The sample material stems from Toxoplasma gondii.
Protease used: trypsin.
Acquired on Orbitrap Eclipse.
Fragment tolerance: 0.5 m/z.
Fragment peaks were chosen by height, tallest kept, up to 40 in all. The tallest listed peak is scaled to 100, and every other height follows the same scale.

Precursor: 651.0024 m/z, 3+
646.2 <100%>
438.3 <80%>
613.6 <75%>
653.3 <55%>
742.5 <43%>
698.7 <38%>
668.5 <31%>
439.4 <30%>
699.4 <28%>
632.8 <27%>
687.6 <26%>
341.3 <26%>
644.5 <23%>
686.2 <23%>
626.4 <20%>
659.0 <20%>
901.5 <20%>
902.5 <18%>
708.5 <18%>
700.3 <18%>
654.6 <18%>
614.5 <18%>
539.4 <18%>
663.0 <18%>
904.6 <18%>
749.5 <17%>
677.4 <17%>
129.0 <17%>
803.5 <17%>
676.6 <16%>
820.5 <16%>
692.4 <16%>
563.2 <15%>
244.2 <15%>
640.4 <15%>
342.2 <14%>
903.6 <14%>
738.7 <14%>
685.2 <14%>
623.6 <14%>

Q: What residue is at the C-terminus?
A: Lysine (K)

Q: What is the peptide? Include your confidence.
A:
- LQHLAEGATESQFTPPPK	99%

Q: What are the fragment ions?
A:
438.3 y4+
613.6 y17+++
439.4 y4+ iso1
341.3 y3+
901.5 y8+
539.4 y5+
749.5 b7+
820.5 b8+
692.4 b6+
563.2 b5+
244.2 y2+